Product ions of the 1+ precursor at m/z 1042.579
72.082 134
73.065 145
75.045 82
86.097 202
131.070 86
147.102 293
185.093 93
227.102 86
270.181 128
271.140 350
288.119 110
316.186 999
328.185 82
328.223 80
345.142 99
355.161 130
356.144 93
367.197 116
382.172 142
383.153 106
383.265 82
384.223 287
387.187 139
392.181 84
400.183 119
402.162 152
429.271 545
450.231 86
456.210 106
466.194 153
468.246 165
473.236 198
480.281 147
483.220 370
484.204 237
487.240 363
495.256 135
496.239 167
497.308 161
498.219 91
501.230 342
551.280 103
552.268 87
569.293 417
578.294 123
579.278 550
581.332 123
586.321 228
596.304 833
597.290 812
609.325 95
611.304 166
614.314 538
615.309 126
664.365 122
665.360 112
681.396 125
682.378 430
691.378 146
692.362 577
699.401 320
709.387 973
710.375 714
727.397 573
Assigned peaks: {"y3": 316.186, "b7-H2O": 709.387, "b6-H2O": 596.304, "b6-NH3": 597.290, "b7-NH3": 710.375, "b7": 727.397, "y4": 429.271, "b6": 614.314, "b5-H2O": 483.220, "internal NGV": 271.140, "b5": 501.230, "a7": 699.401, "internal NGVL": 384.223, "b5-NH3": 484.204, "a6": 586.321, "Imm-L/I": 86.097, "a5": 473.236, "b4": 402.162, "Imm-V": 72.082, "internal GVL": 270.181, "internal ENGV": 400.183, "b3": 345.142, "internal PS": 185.093, "internal GVLL": 383.265}
ID: TENGVLLPSL
How sure: 0.99
Runners-up: none close
Elemental formula: C46H79N11O16 | Calculated monoisotopic mass: 1041.5706 Da | Bond coverage: 5 of 9 | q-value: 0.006 | Source protein: Negative elongation factor B (NELFB, Q8WX92) | Order taken from the database: T1-N3, P8-L10

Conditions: Species: Homo sapiens. Conditions of this sample: strain: HMy2.C1R transfected with HLA-B*40:02; material: B lymphoblastoid cells; extract: HLA class I-bound peptides (W6/32 immunoaffinity, acid elution). No protease digestion was performed before the peptides were measured. For these measurements the instrument was Q Exactive and fragmentation was done by HCD.